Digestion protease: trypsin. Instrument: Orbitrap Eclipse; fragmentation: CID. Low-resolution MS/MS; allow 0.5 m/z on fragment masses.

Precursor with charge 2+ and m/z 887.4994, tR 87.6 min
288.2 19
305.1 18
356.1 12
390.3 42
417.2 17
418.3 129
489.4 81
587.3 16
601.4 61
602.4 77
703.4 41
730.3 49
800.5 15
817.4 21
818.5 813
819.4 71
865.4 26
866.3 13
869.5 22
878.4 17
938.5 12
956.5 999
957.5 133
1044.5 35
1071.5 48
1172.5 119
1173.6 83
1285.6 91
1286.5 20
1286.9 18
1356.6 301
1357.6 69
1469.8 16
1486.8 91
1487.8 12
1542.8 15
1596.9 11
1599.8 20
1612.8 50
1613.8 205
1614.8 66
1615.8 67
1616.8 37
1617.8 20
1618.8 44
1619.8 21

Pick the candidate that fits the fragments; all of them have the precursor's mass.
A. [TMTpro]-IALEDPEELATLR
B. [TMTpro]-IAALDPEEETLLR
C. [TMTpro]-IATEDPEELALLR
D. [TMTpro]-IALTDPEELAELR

D ([TMTpro]-IALTDPEELAELR). Compare the matched b and y ions: 9 for A, 7 for B, 7 for C and 17 for D.

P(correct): 0.99
Peak assignments: 288.2 [y2], 417.2 [y3], 601.4 [y5], 730.3 [y6], 956.5 [y8], 1071.5 [y9], 1172.5 [y10], 1285.6 [y11], 1356.6 [y12], 418.3 [b1], 489.4 [b2], 602.4 [b3], 703.4 [b4], 818.5 [b5], 1044.5 [b7], 1173.6 [b8], 1486.8 [b11], 1599.8 [b12], 390.3 [a1], 819.4 [b5 isotope], 957.5 [y8 isotope], 1286.5 [y11 isotope], 1487.8 [b11 isotope]